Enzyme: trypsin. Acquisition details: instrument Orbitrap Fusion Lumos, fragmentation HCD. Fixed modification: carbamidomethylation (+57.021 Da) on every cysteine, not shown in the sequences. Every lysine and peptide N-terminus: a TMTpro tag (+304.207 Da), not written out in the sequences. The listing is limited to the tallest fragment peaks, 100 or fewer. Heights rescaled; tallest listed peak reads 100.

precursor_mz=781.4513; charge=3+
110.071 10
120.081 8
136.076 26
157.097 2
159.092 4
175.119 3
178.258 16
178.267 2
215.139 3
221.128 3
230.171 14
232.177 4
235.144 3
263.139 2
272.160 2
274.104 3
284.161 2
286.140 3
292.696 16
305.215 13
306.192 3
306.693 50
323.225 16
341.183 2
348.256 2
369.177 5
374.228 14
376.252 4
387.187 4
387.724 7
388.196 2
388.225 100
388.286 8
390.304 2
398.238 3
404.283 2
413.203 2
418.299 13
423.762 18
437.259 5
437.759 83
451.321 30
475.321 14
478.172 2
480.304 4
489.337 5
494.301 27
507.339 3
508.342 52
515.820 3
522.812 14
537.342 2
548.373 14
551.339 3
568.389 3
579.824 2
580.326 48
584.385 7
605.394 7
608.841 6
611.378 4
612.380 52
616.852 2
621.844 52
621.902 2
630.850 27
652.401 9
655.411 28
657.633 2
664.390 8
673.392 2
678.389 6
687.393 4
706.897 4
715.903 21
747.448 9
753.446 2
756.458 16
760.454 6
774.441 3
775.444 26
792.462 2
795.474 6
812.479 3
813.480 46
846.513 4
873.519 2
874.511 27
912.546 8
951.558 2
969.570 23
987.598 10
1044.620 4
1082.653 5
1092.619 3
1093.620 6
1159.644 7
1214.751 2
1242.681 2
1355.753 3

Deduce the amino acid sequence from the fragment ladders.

The precursor at m/z 781.4513, charge 3+, has a neutral mass of 2341.332 Da.

y ions, from the C-terminus, starting at water plus a proton (19.018):
y1 451.321: +432.303 = K(+304.21)
y2 508.342: +57.021 = G
y3 655.411: +147.069 = F
y4 756.458: +101.047 = T
y5 813.480: +57.022 = G
y6 912.546: +99.066 = V
y7 969.570: +57.024 = G
y8 1082.653: +113.083 = L/I
y? 1355.753: +273.100 = possibly C(+57.02) + L/I, or S + W (order not shown)
Delta mass, final y ion to intact peptide (MH+): 986.59 = an unresolved gap

b ladder, read from the N-terminal end, beginning with a proton (1.007):
b1 418.299: +417.292 = L/I with the terminal +304.21
b2 475.321: +57.022 = G
b3 612.380: +137.059 = H
b4 775.444: +163.064 = Y
b5 874.511: +99.067 = V
b6 987.598: +113.087 = L/I
b7 1044.620: +57.022 = G
b8 1159.644: +115.024 = D

b 1159.644 plus y 1082.653 differs from the neutral mass plus two protons by 101.05 = T

Result: IGHYVLGDTLGVGTFGK, 2341.329 Da (calculated). Caveat: nothing in these steps tells L from I.

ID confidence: 0.99
Peak annotations: y1 +K (451.321) | y2 +G (508.342) | y3 +F (655.411) | y4 +T (756.458) | y5 +G (813.480) | y6 +V (912.546) | y7 +G (969.570) | y8 +L (1082.653) | y11 +GDT (1355.753) | b1 +I (418.299) | b2 +G (475.321) | b3 +H (612.380) | b3++ (306.693) | b4 +Y (775.444) | b4++ (388.225) | b5 +V (874.511) | b5++ (437.759) | b6 +L (987.598) | b6++ (494.301) | b7 +G (1044.620) | b7++ (522.812) | b8 +D (1159.644) | b8++ (580.326) | b9++ +T (630.850) | b10++ +L (687.393) | b11++ +G (715.903) | y5-H2O (795.474) | y5-H2O++ (398.238) | y7-H2O (951.558) | b9-H2O (1242.681) | b9-H2O++ (621.844) | b11-H2O++ (706.897) | a1 (390.304) | a3 (584.385) | a4 (747.448) | a5 (846.513) | int GV (157.097) | int TL (215.139) | int YV-CO (235.144) | int YV (263.139) | int TLG (272.160) | int GDT (274.104) | int LGD (286.140) | int LGDT (387.187) | imm(H) (110.071) | imm(F) (120.081) | imm(Y) (136.076) | tag ion (305.215)